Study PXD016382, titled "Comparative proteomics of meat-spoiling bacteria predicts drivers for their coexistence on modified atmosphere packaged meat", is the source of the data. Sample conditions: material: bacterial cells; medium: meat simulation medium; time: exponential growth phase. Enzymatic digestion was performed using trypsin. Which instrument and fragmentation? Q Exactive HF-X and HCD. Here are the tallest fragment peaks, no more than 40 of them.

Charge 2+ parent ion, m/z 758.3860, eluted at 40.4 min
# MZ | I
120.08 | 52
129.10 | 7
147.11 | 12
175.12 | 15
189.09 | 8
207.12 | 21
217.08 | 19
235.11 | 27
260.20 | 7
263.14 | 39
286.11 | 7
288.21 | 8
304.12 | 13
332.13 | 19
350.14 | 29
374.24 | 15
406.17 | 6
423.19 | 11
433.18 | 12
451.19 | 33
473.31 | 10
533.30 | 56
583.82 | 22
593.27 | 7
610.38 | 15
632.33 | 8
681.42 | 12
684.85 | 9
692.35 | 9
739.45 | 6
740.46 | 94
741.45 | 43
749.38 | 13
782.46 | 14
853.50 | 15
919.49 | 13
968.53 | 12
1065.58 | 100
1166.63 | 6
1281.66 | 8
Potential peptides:
- FSDTPDATAHVNLK - 99%
Elemental formula: C66H102N18O23
Theoretical neutral mass: 1514.7365 Da
Error: +13.8 ppm
Backbone bonds with an ion: 13 of 13
Organism: Carnobacterium divergens
Termini: one end was not made by the enzyme
Order taken from the database: none
Marked peaks: y1 (147.11), y2 (260.20), y3 (374.24), y4 (473.31), y5 (610.38), y6 (681.42), y7 (782.46), y8 (853.50), y9 (968.53), y10 (1065.58), y10++ (533.30), y11 (1166.63), y11++ (583.82), y12 (1281.66), y13++ (684.85), b2 (235.11), b3 (350.14), b4 (451.19), y1-H2O (129.10), y12-H2O++ (632.33), b3-H2O (332.13), b4-H2O (433.18), a2 (207.12), a4 (423.19), p-H2O++ (749.38), internal-DT-CO (189.09), internal-DT (217.08), internal-SDT-H2O (286.11), internal-SDT (304.12), internal-PDATAH (593.27), immonium F (120.08)